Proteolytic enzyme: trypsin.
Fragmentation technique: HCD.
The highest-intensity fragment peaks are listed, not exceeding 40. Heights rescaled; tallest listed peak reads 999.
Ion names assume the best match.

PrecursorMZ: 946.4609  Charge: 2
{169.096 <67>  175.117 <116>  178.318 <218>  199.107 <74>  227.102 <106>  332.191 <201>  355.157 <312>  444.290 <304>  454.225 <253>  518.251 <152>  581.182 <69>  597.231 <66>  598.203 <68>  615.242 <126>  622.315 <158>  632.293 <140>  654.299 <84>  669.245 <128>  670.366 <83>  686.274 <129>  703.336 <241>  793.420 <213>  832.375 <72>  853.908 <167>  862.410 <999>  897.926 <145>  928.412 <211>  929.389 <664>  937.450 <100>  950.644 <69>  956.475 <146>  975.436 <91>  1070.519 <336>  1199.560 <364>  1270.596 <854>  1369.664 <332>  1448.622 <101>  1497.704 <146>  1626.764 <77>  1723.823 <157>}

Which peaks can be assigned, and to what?
y1+ at 175.117 | y4+ at 444.290 | y7+ at 793.420 | y8+ at 956.475 | y9+ at 1070.519 | y10+ at 1199.560 | y11+ at 1270.596 | y12+ at 1369.664 | y14+ at 1626.764 | y15+ at 1723.823 | y15++ at 862.410 | y16++ at 897.926 | b2+ at 169.096 | b6+ at 622.315 | b13+ at 1448.622 | precursor-H2O++ at 937.450 | internal PE-CO at 199.107 | internal PE at 227.102 | internal PEQ at 355.157 | internal PEQV at 454.225

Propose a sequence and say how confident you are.
PAPEQVAENYSFDGVIR
Conf.: 0.99
Close rivals: n/a

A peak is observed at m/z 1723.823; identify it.
Peak at m/z 1723.823, assigned y15+: the last 15 residues (PEQVAENYSFDGVIR), charge 1+.

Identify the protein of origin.
S-formylglutathione hydrolase (Rt10032_c12g4695, A0A511KJW1, Rhodotorula toruloides), residues 2 to 18; the same sequence is also encoded elsewhere (other genes: 2).

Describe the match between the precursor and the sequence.
Referenced to the computed m/z of 946.4629, the error is -2.1 ppm.

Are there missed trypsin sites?
It has none.